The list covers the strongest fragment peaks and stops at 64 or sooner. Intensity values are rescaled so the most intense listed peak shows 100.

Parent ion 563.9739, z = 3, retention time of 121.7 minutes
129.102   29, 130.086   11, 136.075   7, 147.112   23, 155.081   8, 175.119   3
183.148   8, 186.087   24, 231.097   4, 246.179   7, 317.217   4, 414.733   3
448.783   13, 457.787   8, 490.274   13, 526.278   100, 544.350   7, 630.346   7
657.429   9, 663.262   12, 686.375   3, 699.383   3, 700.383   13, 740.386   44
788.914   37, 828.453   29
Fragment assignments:
147.112,y1+
246.179,y2+
317.217,y3+
544.350,y5+
657.429,y6+
457.787,y8++
630.346,y11++
740.386,y13++
788.914,y14++
526.278,y14+++
129.102,y1-H2O+
130.086,y1-NH3+
448.783,y8-H2O++
183.148,a2+
155.081,int(PG)
231.097,int(TE)
663.262,int(PGYTED)
136.075,immonium Y
ID: LPGYTEDEKINIAVK, 99%
Elemental formula: C76H124N18O25
Precursor mass error: +0.8 ppm
Cleavages seen: 9 of 14
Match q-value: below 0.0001
Organism: Pseudomonas putida
Precursor neutral mass: 1688.900 Da
Order not fixed by the main ion series: G3-Y4, T5-D7, E8-K9, N11-I12

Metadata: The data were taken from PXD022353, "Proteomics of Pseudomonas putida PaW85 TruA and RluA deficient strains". The specimen is from Pseudomonas putida KT2440. Experimental condition: strain: PaW85 (KT2440 isogenic); material: whole cells; genotype: rluA deletion; medium: M9 glucose + casamino acids; time: mid-log phase. The peptides result from digestion with trypsin. Measured on LTQ Orbitrap XL.